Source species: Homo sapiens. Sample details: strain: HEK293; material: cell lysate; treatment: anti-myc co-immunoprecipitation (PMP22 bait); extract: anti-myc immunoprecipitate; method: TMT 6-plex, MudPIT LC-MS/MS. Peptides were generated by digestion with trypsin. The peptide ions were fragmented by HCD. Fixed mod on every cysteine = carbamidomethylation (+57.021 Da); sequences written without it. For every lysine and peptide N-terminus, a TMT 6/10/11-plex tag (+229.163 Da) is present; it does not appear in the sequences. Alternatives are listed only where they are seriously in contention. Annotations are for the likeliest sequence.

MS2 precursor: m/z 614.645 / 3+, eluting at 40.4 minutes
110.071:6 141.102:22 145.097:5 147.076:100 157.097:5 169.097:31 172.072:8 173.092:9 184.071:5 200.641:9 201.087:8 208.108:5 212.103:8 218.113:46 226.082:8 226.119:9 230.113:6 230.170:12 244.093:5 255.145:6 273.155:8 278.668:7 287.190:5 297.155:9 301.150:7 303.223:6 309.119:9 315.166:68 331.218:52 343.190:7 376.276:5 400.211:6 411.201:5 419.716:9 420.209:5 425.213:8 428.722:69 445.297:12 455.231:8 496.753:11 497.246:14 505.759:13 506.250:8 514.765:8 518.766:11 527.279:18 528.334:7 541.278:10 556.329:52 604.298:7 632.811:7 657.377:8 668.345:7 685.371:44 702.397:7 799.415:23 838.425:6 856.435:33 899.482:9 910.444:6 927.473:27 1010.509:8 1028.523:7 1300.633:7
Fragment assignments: 147.076 (y1), 218.113 (y2), 315.166 (y3), 331.218 (b1), 556.329 (b3), 685.371 (b4), 799.415 (b5), 856.435 (b6), 927.473 (b7), 1028.523 (b8), 1300.633 (b12), 201.087 (y2-NH3), 297.155 (y3-H2O), 425.213 (y4-H2O), 668.345 (b4-NH3), 838.425 (b6-H2O), 910.444 (b7-NH3), 1010.509 (b8-H2O), 303.223 (a1), 528.334 (a3), 657.377 (a4), 899.482 (a7), 141.102 (internal PA-CO), 145.097 (internal AT-CO), 157.097 (internal GV), 169.097 (internal PA), 172.072 (internal NG), 173.092 (internal AT), 212.103 (internal GAT-H2O), 226.082 (internal EN-H2O), 226.119 (internal PQ), 230.113 (internal GAT), 244.093 (internal EN), 301.150 (internal GATA), 230.170 (intact tag)
Peptide: TPQENGATAGSGVQPAQ (prob. 0.99)
PTMs: only the fixed ones
Formula: C73[13C]4H125N22[15N]O29
Species: Homo sapiens
Order not shown by the fragments: P2-Q3, A9-G12, V13-Q14